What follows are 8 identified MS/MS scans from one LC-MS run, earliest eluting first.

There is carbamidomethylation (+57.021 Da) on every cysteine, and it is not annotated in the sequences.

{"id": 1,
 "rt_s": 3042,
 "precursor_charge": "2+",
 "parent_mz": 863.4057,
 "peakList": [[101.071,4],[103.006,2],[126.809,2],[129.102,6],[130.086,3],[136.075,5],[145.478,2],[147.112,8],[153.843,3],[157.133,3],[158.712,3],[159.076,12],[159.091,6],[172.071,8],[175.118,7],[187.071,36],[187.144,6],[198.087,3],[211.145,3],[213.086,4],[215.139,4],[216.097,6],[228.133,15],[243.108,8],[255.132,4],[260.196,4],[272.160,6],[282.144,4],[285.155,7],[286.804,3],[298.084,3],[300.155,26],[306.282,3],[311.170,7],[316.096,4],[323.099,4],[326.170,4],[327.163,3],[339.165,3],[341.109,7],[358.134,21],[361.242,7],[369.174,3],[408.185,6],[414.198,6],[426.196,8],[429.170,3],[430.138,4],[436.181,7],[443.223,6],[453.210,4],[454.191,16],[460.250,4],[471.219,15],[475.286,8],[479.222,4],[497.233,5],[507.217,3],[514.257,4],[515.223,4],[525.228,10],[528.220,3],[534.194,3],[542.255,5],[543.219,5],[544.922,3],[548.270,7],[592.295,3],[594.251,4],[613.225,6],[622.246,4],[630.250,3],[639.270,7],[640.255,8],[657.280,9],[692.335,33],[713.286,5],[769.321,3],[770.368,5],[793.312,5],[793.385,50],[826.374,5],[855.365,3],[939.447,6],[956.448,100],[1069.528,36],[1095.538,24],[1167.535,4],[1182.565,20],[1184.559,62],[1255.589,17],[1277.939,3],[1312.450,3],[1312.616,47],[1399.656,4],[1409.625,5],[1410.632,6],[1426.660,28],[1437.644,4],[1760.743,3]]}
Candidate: DALNGADIYTGCNTLK
Estimated confidence: 0.99
Mass error: -4.1 ppm
Stretches of unproven order: D1-A2, G11-C12
Peak identities:
mz,ion
129.10,y1-H2O
130.09,y1-NH3
136.08,imm. Y
147.11,y1
159.08,a2
172.07,NG internal
187.07,b2
187.14,TL-CO internal
198.09,NT-H2O internal
215.14,TL internal
216.10,NT internal
228.13,LN internal
243.11,NGA internal
260.20,y2
272.16,a3
282.14,b3-H2O
285.16,LNG internal
300.16,b3
358.13,NGAD internal
361.24,y3
414.20,b4
443.22,a5
453.21,b5-H2O
454.19,b5-NH3
471.22,b5
475.29,y4
514.26,a6
525.23,b6-NH3
542.26,b6
639.27,b7-H2O
640.26,b7-NH3
657.28,b7
692.34,y6
770.37,b8
793.39,y7
956.45,y8
1069.53,y9
1167.54,y10-NH3
1184.56,y10
1255.59,y11
1312.62,y12
1409.63,y13-NH3
1410.63,y13-NH3+i
1426.66,y13

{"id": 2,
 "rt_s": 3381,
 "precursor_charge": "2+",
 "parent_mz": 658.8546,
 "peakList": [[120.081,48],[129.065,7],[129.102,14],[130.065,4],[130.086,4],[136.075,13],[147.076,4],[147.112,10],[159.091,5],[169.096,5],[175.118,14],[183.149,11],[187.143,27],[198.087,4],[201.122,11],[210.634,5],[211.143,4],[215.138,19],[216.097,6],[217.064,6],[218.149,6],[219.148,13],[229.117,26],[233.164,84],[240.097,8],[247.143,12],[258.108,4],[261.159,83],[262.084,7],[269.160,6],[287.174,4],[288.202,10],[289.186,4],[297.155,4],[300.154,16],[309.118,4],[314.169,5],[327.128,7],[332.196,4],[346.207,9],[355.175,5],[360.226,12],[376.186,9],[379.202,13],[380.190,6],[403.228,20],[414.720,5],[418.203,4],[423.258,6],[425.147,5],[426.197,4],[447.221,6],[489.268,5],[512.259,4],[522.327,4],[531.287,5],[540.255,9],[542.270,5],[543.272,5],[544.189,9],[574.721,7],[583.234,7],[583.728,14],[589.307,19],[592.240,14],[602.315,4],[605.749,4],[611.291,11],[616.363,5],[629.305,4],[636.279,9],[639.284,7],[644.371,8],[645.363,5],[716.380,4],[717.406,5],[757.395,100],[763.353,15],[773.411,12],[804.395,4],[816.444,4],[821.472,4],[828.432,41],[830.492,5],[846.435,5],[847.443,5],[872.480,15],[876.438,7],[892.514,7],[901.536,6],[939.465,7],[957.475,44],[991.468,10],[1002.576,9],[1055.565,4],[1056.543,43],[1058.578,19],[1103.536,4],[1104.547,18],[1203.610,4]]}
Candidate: LFVEAPAWGGAAK
Estimated confidence: 0.99
Mass error: +1.7 ppm
Stretches of unproven order: P6-A7
Peak identities:
mz,ion
120.08,imm. F
129.07,GA internal
129.10,y1-H2O
130.09,y1-NH3
147.11,y1
159.09,imm. W
169.10,AP internal
201.12,y2-NH3
218.15,y2
219.15,FV-CO internal
229.12,VE internal
233.16,a2
247.14,FV internal
261.16,b2
289.19,y3
300.15,VEA internal
346.21,y4
355.18,PAW internal
360.23,b3
376.19,FVE internal
379.20,y8²⁺
403.23,y5
414.72,y9²⁺
447.22,FVEA internal
489.27,b4
540.26,PAWGGA internal
589.31,y6
757.40,y8
828.43,y9
939.47,y10-H2O
957.48,y10
1056.54,y11
1203.61,y12

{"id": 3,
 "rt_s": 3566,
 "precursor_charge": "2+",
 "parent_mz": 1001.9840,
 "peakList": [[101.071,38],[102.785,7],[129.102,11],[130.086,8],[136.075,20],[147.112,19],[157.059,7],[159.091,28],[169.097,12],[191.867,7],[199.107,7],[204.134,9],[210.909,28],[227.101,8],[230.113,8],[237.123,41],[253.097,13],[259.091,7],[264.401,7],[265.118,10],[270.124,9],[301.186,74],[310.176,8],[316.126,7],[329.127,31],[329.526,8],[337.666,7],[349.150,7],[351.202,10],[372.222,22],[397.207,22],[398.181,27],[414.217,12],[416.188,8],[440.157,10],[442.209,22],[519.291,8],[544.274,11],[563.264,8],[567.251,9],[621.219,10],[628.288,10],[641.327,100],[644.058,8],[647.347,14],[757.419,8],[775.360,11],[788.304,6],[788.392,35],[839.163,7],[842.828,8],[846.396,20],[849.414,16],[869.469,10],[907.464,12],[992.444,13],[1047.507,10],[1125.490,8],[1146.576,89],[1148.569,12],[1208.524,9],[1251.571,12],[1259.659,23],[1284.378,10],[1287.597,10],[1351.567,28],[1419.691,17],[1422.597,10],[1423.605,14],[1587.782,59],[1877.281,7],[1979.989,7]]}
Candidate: WTQPACLPTDSVQFAPGK
Estimated confidence: 0.99
Mass error: -4.2 ppm
Stretches of unproven order: W1-Q3, P4-A5, P8-V12
Peak identities:
mz,ion
101.07,imm. Q
129.10,y1-H2O
130.09,y1-NH3
147.11,y1
159.09,imm. W
204.13,y2
270.12,b2-H2O
301.19,y3
329.13,PAC internal
372.22,y4
398.18,b3-H2O
416.19,b3
442.21,PACL internal
519.29,y5
567.25,b5-NH3
628.29,PTDSVQ internal
647.35,y6
849.41,y16-H2O²⁺
1146.58,y11
1259.66,y12
1419.69,y13
1587.78,y15

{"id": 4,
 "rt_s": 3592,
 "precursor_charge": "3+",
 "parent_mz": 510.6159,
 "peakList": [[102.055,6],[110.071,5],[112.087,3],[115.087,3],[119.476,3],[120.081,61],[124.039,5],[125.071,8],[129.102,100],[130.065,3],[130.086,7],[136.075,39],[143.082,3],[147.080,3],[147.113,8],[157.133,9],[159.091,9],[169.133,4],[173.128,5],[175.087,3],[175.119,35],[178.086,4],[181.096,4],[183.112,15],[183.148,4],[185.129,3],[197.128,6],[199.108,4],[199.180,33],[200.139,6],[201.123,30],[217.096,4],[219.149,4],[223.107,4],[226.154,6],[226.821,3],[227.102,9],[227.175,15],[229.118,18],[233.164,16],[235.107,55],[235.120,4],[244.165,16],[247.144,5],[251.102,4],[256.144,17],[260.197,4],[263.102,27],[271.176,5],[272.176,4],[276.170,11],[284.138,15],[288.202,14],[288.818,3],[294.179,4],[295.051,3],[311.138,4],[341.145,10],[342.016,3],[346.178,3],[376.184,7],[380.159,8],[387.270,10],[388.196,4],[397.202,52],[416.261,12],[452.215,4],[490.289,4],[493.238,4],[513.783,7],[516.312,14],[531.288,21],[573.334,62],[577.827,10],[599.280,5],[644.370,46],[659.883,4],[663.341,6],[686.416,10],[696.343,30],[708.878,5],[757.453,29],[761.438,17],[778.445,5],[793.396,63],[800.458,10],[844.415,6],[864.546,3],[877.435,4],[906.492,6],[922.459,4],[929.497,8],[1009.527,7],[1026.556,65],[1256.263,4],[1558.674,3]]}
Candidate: LDFKPENLGEVLR
Estimated confidence: 0.99
Mass error: +0.6 ppm
Stretches of unproven order: none
Peak identities:
mz,ion
102.06,imm. E
112.09,imm. R-NH3
120.08,imm. F
175.12,y1
201.12,a2
229.12,b2
271.18,y2-NH3
288.20,y2
341.15,PEN internal
376.18,b3
387.27,y3
513.78,y9²⁺
516.31,y4
573.33,y5
577.83,y10²⁺
686.42,y6
708.88,y12²⁺
800.46,y7
844.42,b7
929.50,y8
1009.53,y9-NH3
1026.56,y9

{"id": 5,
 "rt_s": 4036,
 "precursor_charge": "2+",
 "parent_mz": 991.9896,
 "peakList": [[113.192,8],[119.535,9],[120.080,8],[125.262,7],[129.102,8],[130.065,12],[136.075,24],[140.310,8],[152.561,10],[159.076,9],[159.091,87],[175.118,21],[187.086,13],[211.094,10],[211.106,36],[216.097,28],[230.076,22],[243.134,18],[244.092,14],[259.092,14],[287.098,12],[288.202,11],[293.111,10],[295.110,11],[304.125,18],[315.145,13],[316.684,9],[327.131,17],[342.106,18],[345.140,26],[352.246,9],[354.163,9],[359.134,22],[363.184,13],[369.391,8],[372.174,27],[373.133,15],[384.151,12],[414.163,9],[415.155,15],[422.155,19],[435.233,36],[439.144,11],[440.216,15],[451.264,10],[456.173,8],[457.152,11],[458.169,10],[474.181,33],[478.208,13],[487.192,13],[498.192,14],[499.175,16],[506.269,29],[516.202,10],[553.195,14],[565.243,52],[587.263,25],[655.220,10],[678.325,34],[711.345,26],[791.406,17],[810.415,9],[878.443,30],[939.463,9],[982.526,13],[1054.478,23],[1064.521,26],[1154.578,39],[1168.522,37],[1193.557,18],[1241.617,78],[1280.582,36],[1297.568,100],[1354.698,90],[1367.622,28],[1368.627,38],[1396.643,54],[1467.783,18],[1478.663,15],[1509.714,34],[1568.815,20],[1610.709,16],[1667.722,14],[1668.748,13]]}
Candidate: NDGQTILSGDYVTLAPYR
Estimated confidence: 0.90
Mass error: -5.0 ppm
Stretches of unproven order: N1-D2, G9-D10, Y11-L14, P16-Y17
Peak identities:
mz,ion
136.08,imm. Y
175.12,y1
230.08,b2
287.10,b3
415.16,b4
435.23,y3
498.19,b5-H2O
499.18,b5-NH3
506.27,y4
516.20,b5
982.53,y8
1154.58,y10
1241.62,y11
1354.70,y12
1467.78,y13
1568.82,y14

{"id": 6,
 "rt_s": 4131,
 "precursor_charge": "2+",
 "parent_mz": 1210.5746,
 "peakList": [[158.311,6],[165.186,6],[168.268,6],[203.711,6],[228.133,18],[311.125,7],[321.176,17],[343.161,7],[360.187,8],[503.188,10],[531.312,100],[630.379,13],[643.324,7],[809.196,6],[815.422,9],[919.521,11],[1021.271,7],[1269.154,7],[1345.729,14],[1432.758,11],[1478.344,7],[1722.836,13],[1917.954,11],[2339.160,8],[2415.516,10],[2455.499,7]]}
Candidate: VQDCPVCESPTDLAFAVPISSK
Estimated confidence: 0.90
Mass error: -2.2 ppm
Stretches of unproven order: V1-Q2, P5-E8, P10-L13, A14-A16, P18-I19, S20-K22
Peak identities:
mz,ion
228.13,b2
321.18,y3
343.16,b3
503.19,b4
531.31,y5
630.38,y6
919.52,y9
1345.73,y13
1432.76,y14
1917.95,y18

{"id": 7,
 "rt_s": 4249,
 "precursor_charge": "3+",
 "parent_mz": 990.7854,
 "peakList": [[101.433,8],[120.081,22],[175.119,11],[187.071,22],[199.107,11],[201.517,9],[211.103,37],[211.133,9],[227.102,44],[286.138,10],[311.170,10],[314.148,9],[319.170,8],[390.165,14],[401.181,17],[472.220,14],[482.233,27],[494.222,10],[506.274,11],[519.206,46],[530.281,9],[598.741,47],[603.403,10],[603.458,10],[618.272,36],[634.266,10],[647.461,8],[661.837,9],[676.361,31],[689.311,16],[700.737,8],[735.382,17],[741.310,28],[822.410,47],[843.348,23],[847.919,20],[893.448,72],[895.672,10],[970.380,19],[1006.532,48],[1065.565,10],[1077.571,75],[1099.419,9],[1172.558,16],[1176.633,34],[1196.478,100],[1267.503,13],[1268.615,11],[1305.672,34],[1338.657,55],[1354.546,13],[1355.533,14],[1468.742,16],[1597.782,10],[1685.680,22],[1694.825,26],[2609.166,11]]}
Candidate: GYPNNPTEVSIIPSFSAPENDGSDYGSR
Estimated confidence: 0.90
Mass error: +1.0 ppm
Stretches of unproven order: G1-I11, P13-F15, N20-D21, G22-D24, G26-S27
Peak identities:
mz,ion
120.08,imm. F
175.12,y1
319.17,y3
482.23,y4
598.74,y11²⁺
634.27,y12²⁺
741.31,y7
843.35,y16²⁺
970.38,y9
1099.42,y10
1172.56,b11
1196.48,y11
1267.50,y12
1268.62,b12-NH3
1354.55,y13
1685.68,y16

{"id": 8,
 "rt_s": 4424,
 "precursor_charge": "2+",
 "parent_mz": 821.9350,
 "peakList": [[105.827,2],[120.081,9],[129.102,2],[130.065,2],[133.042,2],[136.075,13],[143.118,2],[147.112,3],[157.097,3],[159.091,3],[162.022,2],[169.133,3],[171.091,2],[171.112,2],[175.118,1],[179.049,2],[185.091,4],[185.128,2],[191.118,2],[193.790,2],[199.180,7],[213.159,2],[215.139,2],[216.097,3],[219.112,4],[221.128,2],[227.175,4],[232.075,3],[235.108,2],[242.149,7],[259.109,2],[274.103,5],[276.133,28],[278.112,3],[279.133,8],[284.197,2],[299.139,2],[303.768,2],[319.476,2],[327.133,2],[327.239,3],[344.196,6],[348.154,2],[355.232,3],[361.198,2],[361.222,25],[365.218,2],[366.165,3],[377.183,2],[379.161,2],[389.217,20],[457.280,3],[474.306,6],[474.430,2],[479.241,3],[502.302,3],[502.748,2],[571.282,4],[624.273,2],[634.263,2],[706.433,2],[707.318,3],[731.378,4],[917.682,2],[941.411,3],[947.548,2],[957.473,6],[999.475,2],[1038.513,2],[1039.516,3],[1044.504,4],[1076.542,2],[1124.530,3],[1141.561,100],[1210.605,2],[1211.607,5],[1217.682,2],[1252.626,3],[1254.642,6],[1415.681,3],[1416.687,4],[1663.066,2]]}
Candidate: FAGLIPSPELQEWR
Estimated confidence: 0.99
Mass error: +2.4 ppm
Stretches of unproven order: F1-A2, P8-E9, L10-E12
Peak identities:
mz,ion
120.08,imm. F
143.12,GL-CO internal
157.10,PS-CO internal
159.09,imm. W
171.11,GL internal
175.12,y1
185.09,PS internal
191.12,a2
199.18,LI-CO internal
219.11,b2
227.18,LI internal
242.15,LQ internal
276.13,b3
284.20,GLI internal
355.23,AGLI internal
361.20,y2
361.22,a4
389.22,b4
474.31,a5
479.24,y7²⁺
502.30,b5
571.28,y9²⁺
731.38,y5
957.47,y7
1044.50,y8
1124.53,y9-NH3
1141.56,y9
1254.64,y10

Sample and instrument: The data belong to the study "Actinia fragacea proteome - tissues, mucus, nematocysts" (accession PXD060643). Sample organism: Actinia fragacea. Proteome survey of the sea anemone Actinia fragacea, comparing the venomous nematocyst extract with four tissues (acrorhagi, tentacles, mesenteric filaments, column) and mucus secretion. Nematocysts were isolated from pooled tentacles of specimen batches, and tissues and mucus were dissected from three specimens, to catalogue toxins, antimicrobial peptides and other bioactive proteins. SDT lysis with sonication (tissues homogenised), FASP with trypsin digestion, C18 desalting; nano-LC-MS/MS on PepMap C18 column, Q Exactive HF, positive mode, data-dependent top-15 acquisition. Conditions of this sample: material: nematocysts; extract: SDT buffer protein extract, trypsin digest. The proteins had been digested by trypsin. Recorded on Q Exactive HF.